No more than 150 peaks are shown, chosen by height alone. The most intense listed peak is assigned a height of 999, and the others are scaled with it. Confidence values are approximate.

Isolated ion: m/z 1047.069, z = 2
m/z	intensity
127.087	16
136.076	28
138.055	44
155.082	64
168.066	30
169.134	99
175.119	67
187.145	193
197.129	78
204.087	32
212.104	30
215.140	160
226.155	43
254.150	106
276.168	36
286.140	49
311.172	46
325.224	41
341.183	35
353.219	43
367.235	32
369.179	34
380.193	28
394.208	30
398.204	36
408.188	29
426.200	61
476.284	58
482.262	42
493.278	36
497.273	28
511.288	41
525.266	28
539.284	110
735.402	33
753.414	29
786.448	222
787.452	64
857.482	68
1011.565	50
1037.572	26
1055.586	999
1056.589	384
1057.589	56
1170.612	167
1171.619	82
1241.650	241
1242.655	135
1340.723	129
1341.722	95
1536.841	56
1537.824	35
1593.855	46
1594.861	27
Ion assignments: 175.119 is y1 +R | 276.168 is y2 +T | 476.284 is y4 +TV | 786.448 is y7 +PNV | 857.482 is y8 +A | 1055.586 is y10 +PT | 1170.612 is y11 +D | 1241.650 is y12 +A | 1340.723 is y13 +V | 1536.841 is y15 +PV | 1593.855 is y16 +G | 215.140 is b2 +TL | 753.414 is b8 | 1037.572 is y10-H2O | 197.129 is b2-H2O | 367.235 is b4-H2O | 482.262 is b5-H2O | 539.284 is b6-H2O | 735.402 is b8-H2O | 187.145 is a2 | 127.087 is int(GP-CO) | 155.082 is int(GP) | 212.104 is int(PN) | 254.150 is int(GPV) | 286.140 is int(LGD) | 311.172 is int(PNV) | 353.219 is int(GPVV) | 369.179 is int(DGPV) | 511.288 is int(PNVTV) | 787.452 is y7 isotope | 1056.589 is y10 isotope | 1057.589 is y10 2nd isotope | 1171.619 is y11 isotope | 1242.655 is y12 isotope | 1341.722 is y13 isotope | 1594.861 is y16 isotope
Peptide call: TLLGDGPVVADPTAPNVTVTR [very strong, 99%]
Mods: none
Formula: C91H153N25O31
Calculated monoisotopic mass: 2092.1164 Da
Bonds covered: 12 of 20
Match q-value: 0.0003
From protein: Rho GDP dissociation inhibitor beta (ARHGDIB, A0A9L0TM36)
Protein positions: 61-81
Organism: Equus caballus
Measured neutral mass: 2092.123 Da
Order not fixed by the main ion series: T1-L2, L3-D5, P7-V8, P12-T13, P15-V17, T18-V19

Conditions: Sample origin: Equus caballus. Protein digestion was performed with trypsin. Data acquired on Q Exactive.